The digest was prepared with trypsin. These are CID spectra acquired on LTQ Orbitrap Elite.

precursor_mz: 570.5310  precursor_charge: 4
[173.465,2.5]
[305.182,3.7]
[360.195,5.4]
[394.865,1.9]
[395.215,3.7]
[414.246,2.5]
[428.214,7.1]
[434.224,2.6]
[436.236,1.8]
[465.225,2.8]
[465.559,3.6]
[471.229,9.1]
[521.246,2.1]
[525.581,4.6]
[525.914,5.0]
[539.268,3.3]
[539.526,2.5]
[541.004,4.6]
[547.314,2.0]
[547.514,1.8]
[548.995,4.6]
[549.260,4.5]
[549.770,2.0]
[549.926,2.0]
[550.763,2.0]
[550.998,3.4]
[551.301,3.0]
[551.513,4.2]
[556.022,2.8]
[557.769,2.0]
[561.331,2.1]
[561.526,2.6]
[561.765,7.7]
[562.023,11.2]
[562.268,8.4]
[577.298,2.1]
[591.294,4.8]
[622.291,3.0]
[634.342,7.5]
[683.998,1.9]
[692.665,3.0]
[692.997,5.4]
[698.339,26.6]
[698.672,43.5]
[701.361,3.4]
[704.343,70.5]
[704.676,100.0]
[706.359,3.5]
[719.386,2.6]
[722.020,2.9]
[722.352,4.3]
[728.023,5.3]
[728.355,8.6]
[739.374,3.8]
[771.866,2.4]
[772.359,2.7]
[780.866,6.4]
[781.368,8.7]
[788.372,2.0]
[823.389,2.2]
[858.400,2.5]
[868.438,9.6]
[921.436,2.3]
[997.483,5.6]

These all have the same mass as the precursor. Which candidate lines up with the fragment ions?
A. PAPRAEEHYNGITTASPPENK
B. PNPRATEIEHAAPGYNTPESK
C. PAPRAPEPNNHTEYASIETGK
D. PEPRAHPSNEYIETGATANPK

Answer: C, PAPRAPEPNNHTEYASIETGK.

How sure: 99%
Marked peaks: 305.182 [y3], 360.195 [b7²⁺], 428.214 [b12³⁺], 434.224 [y4], 471.229 [b13³⁺], 525.581 [b14³⁺], 525.914 [b14³⁺ M+1], 547.314 [y5], 549.260 [b15³⁺], 549.770 [y10²⁺], 591.294 [b11²⁺], 634.342 [y6], 692.665 [b19³⁺], 692.997 [b19³⁺ M+1], 704.343 [y19³⁺], 704.676 [y19³⁺ M+1], 719.386 [b7], 728.023 [y20³⁺], 728.355 [y20³⁺ M+1], 771.866 [y14-H2O²⁺], 772.359 [y14-NH3²⁺], 780.866 [y14²⁺], 781.368 [y14²⁺ M+1], 823.389 [b15²⁺], 858.400 [b16-NH3²⁺], 868.438 [y8], 997.483 [y9]